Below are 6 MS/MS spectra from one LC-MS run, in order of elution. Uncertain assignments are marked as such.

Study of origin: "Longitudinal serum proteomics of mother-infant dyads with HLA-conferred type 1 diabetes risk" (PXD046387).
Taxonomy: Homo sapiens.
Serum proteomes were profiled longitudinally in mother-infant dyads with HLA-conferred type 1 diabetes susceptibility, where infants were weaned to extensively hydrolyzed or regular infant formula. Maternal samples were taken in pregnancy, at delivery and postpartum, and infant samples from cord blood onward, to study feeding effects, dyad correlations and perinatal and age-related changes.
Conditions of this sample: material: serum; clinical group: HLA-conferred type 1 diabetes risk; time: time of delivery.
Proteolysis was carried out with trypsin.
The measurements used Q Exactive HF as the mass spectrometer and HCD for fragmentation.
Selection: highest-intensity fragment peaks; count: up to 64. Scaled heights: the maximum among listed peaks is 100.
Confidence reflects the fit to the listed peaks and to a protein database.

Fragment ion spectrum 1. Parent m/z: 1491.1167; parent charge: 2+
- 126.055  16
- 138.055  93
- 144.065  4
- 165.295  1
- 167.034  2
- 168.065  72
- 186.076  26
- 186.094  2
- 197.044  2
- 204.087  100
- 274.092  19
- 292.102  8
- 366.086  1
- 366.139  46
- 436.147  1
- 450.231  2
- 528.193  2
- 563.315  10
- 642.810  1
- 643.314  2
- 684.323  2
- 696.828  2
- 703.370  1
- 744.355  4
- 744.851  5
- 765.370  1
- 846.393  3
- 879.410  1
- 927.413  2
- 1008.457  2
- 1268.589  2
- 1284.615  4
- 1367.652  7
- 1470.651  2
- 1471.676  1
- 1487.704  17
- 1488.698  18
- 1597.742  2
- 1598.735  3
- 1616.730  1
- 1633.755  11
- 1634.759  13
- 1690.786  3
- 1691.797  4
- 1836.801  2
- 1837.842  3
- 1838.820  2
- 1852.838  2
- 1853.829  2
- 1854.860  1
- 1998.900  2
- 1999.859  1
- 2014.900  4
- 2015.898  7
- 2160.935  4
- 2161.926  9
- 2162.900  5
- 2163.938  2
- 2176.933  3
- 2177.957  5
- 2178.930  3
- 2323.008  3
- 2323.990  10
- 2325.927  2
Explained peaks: 138.055 -> HexNAc fragment, 144.065 -> HexNAc fragment, 168.065 -> HexNAc-2H2O, 186.076 -> HexNAc-H2O, 204.087 -> HexNAc, 274.092 -> NeuAc-H2O, 292.102 -> NeuAc, 366.139 -> HexHexNAc, 450.231 -> y4, 528.193 -> Hex2HexNAc, 563.315 -> y5, 642.810 -> Y0 2+, 643.314 -> Y0 2+ 13C, 744.355 -> Y1 2+, 744.851 -> Y1 2+ 13C, 765.370 -> y7, 879.410 -> y8, 1284.615 -> Y0, 1487.704 -> Y1, 1488.698 -> Y1 13C, 1633.755 -> Y1+Fuc, 1634.759 -> Y1+Fuc 13C, 1690.786 -> Y2, 1691.797 -> Y2 13C, 1836.801 -> Y2+Fuc, 1852.838 -> Y3, 1853.829 -> Y3 13C, 2014.900 -> Y4, 2015.898 -> Y4 13C, 2176.933 -> Y5
Candidates, best first:
* YKN[+1694.6027]NSDISSTR as its M+2 isotope (good)

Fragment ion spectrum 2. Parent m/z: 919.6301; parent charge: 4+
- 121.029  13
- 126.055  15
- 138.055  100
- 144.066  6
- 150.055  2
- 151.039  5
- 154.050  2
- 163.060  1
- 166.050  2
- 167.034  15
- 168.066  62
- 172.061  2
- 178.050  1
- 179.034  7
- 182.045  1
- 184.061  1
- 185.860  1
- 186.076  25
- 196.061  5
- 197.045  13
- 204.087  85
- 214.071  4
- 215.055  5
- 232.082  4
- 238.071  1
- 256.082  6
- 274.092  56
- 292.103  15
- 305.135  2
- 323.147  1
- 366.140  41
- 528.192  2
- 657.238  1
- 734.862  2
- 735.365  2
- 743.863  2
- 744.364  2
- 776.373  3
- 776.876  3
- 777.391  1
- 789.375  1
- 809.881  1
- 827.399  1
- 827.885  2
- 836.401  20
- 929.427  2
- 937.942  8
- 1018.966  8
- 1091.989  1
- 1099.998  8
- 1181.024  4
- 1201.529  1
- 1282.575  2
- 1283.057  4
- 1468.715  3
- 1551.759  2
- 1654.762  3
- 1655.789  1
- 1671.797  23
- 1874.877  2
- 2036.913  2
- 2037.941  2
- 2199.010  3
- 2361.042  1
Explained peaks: none
Candidates, best first: no peptide assigned

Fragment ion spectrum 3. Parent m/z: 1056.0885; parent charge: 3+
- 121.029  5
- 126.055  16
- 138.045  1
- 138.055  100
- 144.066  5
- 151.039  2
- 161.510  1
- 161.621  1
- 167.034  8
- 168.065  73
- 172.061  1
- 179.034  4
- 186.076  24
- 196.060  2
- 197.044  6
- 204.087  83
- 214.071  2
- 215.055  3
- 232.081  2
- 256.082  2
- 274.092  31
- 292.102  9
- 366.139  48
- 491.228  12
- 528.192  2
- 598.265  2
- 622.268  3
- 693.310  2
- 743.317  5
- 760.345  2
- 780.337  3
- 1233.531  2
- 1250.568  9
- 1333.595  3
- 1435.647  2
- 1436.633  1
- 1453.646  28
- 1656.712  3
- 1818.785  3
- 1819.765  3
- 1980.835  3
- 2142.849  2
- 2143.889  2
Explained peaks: 138.055 -> HexNAc fragment, 144.066 -> HexNAc fragment, 168.065 -> HexNAc-2H2O, 186.076 -> HexNAc-H2O, 204.087 -> HexNAc, 274.092 -> NeuAc-H2O, 292.102 -> NeuAc, 366.139 -> HexHexNAc, 491.228 -> y4, 528.192 -> Hex2HexNAc, 622.268 -> y5, 693.310 -> y6, 743.317 -> b7-NH3, 760.345 -> b7, 780.337 -> y7, 1250.568 -> Y0, 1453.646 -> Y1, 1656.712 -> Y2, 1818.785 -> Y3, 1980.835 -> Y4
Candidates, best first:
* LGN[+1913.6770]WSAMPSC[+57.0215]K as its M+2 isotope (good)

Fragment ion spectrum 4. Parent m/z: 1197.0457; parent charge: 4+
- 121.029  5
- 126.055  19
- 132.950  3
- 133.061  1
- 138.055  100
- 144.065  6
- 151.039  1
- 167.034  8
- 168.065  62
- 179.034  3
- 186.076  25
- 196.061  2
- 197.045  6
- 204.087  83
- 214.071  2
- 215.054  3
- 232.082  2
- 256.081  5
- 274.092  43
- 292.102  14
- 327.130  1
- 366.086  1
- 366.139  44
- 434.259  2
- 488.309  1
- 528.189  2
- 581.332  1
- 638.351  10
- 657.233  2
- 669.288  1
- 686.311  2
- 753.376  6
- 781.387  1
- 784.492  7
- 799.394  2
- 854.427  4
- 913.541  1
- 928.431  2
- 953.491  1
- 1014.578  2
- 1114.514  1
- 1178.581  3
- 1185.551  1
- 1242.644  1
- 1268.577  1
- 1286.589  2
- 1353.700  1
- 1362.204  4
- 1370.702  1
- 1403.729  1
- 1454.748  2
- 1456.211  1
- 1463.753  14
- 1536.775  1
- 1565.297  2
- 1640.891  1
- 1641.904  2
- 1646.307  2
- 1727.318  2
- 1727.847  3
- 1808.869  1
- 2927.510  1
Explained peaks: 138.055 -> HexNAc fragment, 144.065 -> HexNAc fragment, 168.065 -> HexNAc-2H2O, 186.076 -> HexNAc-H2O, 204.087 -> HexNAc, 274.092 -> NeuAc-H2O, 292.102 -> NeuAc, 327.130 -> b4-H2O, 366.139 -> HexHexNAc, 488.309 -> y4, 528.189 -> Hex2HexNAc, 657.233 -> HexHexNAcNeuAc, 669.288 -> b7-NH3, 686.311 -> b7, 781.387 -> b8-H2O, 784.492 -> y7, 799.394 -> b8, 913.541 -> y8, 928.431 -> b9, 1014.578 -> y9, 1114.514 -> b11, 1185.551 -> b12, 1268.577 -> b13-H2O, 1286.589 -> b13, 1362.204 -> Y0 2+, 1463.753 -> Y1 2+, 1536.775 -> Y1+Fuc 2+, 1565.297 -> Y2 2+, 1646.307 -> Y3 2+, 1727.318 -> Y4 2+
Candidates, best first:
* ADGTVNQIEGEATPVN[+2059.7349]LTEPAKLEVK as its M+2 isotope (good)

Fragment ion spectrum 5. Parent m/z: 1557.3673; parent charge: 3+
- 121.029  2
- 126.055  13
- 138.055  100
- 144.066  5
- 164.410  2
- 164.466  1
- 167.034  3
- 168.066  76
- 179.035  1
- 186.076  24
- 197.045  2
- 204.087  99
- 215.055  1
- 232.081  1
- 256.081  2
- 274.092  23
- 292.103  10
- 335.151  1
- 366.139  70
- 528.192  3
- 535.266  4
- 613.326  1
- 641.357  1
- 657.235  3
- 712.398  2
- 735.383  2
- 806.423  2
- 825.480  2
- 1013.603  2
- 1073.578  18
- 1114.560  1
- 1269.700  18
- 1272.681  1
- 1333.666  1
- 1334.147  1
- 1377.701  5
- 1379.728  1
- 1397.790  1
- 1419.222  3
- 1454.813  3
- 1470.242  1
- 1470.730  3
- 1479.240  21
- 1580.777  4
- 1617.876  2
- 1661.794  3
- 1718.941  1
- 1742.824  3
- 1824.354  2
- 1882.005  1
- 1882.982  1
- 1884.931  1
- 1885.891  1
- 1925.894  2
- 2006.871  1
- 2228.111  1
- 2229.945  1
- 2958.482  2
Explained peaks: 138.055 -> HexNAc fragment, 144.066 -> HexNAc fragment, 168.066 -> HexNAc-2H2O, 186.076 -> HexNAc-H2O, 204.087 -> HexNAc, 274.092 -> NeuAc-H2O, 292.103 -> NeuAc, 335.151 -> y2, 366.139 -> HexHexNAc, 528.192 -> Hex2HexNAc, 535.266 -> y4, 657.235 -> HexHexNAcNeuAc, 735.383 -> y6, 806.423 -> y7, 1073.578 -> y10, 1114.560 -> y20 2+, 1269.700 -> y12, 1377.701 -> Y0 2+, 1397.790 -> y13, 1454.813 -> y14, 1479.240 -> Y1 2+, 1580.777 -> Y2 2+, 1617.876 -> y15, 1661.794 -> Y3 2+, 1718.941 -> y16, 1742.824 -> Y4 2+, 1882.005 -> y17, 2228.111 -> y20
Candidates, best first:
* VN[+1913.6770]ITVC[+57.0215]GEYTYGKPVPGLATVSLC[+57.0215]R as its M+2 isotope (good)

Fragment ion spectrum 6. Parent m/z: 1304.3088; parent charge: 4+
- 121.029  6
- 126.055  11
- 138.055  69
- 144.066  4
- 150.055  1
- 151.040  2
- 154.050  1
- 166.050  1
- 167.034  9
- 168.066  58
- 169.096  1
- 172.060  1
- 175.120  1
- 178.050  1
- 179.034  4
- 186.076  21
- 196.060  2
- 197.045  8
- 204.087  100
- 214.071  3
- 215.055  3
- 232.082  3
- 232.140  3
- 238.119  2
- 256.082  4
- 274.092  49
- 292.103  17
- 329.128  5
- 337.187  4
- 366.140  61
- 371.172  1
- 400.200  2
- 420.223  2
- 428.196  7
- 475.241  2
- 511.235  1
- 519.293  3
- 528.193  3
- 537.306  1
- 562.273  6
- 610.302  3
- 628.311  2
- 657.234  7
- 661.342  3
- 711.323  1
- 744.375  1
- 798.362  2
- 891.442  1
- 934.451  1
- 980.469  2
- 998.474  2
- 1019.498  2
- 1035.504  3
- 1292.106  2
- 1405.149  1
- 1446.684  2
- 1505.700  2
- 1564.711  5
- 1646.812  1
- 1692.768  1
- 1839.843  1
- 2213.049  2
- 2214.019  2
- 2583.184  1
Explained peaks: none
Candidates, best first: no confident match